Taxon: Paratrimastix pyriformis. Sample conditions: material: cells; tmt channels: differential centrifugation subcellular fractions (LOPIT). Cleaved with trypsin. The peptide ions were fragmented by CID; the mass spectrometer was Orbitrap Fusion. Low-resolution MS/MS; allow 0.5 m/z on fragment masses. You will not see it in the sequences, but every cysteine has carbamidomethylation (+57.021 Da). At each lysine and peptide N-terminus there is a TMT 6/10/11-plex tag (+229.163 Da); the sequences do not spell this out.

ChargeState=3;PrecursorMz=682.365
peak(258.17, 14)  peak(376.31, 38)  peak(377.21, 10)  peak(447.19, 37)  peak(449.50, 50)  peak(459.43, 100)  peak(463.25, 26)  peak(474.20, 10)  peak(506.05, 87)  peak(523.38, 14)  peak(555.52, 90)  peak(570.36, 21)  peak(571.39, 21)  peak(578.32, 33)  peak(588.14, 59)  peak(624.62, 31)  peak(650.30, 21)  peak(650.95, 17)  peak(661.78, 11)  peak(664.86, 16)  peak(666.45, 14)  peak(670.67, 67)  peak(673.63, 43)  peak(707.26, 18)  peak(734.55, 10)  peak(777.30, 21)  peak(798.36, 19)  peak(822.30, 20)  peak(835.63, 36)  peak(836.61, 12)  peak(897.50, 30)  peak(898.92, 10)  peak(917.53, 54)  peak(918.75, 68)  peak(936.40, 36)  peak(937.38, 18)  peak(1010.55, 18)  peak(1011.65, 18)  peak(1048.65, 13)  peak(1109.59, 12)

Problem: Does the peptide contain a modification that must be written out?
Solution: No, nothing to report.

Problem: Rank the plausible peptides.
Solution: GDGEPIVLVNDEDSK
Conf.: high
Competing matches: none

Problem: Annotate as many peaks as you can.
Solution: [(376.31, "y1+"), (377.21, "y1+ M+1"), (449.50, "b7++"), (463.25, "y2+"), (506.05, "b8++"), (555.52, "b9++"), (578.32, "y3+"), (588.14, "b4+"), (624.62, "y9++"), (707.26, "y4+"), (734.55, "b12++"), (798.36, "b6+"), (822.30, "y5+"), (835.63, "b14++"), (897.50, "b7+"), (936.40, "y6+"), (937.38, "y6+ M+1"), (1010.55, "b8+"), (1109.59, "b9+")]

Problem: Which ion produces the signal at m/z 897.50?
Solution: The signal at m/z 897.50 is annotated b7+: the first 7 residues (GDGEPIV), charge 1+.

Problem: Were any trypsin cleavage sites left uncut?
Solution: Count: 0.

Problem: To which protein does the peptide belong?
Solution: Transcription factor CBF/NF-Y/archaeal histone domain-containing protein (PAPYR_3465, A0ABQ8UPN5), residues 172 to 186.